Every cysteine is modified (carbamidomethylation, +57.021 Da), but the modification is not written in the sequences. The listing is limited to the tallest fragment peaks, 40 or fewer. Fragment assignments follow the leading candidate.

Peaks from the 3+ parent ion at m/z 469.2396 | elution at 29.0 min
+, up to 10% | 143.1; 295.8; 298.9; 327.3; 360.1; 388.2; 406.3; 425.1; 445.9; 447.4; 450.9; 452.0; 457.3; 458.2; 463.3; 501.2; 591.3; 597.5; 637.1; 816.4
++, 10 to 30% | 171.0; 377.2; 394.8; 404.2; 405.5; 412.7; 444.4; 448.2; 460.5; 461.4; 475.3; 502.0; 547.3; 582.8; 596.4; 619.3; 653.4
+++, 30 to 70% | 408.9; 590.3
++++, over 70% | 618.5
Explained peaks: y3 at 404.2, y4 at 475.3, y5 at 590.3, y5++ at 295.8, y6++ at 377.2, y12+++ at 445.9, b2 at 143.1, b6 at 596.4, b6++ at 298.9, b7 at 653.4, b7++ at 327.3, b8 at 816.4, b8++ at 408.9, b10++ at 502.0, b12++ at 637.1, y4-H2O or b9-H2O++ at 457.3, prec-H2O+++ at 463.3, y5 13C at 591.3, b6 13C at 597.5
Top candidate: AARPSLGYDANRD - 99%
Modified residues: none; Formula: C58H92N20O21; Matched intensity: 41%; Cleavages seen: 8 of 12; Order taken from the database: R3-L6, N11-R12

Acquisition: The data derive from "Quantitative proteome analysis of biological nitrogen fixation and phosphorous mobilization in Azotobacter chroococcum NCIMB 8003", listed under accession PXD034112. Recorded for this sample: organism: Azotobacter chroococcum; strain: NCIMB 8003; material: cells. Enzyme: trypsin. Acquired on Orbitrap Fusion with CID. Fragments were measured at unit resolution, so match them within 0.5 m/z.